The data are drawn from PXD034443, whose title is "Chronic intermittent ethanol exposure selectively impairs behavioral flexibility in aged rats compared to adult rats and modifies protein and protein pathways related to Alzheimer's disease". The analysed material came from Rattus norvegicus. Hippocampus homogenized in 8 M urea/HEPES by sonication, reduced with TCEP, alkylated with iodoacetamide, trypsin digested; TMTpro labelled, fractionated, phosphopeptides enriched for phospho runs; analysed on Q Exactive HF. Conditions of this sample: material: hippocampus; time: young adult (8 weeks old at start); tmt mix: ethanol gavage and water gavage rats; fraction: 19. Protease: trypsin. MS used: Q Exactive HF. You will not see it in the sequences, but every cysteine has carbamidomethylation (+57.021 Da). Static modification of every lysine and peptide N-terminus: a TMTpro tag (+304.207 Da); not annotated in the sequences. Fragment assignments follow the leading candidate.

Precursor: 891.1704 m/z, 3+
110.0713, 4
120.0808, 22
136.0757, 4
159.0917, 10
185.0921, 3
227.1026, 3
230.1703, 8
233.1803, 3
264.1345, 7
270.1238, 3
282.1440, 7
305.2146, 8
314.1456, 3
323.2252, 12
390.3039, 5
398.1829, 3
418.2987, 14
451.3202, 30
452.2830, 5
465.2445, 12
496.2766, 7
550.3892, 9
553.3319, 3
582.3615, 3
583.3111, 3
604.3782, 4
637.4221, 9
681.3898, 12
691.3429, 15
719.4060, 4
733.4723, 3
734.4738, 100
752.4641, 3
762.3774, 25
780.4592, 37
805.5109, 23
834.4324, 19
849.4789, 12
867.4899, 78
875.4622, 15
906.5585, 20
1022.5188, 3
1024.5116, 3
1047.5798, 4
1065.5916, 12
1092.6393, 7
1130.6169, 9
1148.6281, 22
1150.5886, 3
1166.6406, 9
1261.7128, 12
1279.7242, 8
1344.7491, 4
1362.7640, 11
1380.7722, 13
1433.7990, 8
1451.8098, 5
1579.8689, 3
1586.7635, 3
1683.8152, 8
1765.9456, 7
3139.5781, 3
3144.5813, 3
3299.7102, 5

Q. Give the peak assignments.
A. 734.4738 -> y4 | 867.4899 -> b5 | 780.4592 -> b4 | 451.3202 -> y1 | 805.5109 -> y5 | 120.0808 -> Imm-F | 1148.6281 -> b8-H2O | 906.5585 -> y6 | 1380.7722 -> b10 | 1065.5916 -> b7 | 1261.7128 -> b9-H2O | 681.3898 -> b3 | 849.4789 -> b5-H2O | 1362.7640 -> b10-H2O | 159.0917 -> Imm-W | 550.3892 -> y2 | 637.4221 -> y3 | 1166.6406 -> b8 | 1279.7242 -> b9 | 1433.7990 -> b11-H2O | 305.2146 -> tag ion | 1765.9456 -> b13 | 1092.6393 -> y7 | 452.2830 -> b1 | 1451.8098 -> b11 | 1047.5798 -> b7-H2O | 185.0921 -> internal-SP | 752.4641 -> a4 | 553.3319 -> b2 | 1579.8689 -> b12

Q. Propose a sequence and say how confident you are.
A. FTQVSPTTLTAQWTAPSVK
P(correct): 99%

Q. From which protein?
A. Fibronectin (Fn1, P04937), residues 1820 to 1838; number of other genes with the same peptide: 1.

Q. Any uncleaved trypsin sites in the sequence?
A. Zero.

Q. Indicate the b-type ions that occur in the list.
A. b1, b2, b3, b4, b5, b7, b8, b9, b10, b11, b12 and b13.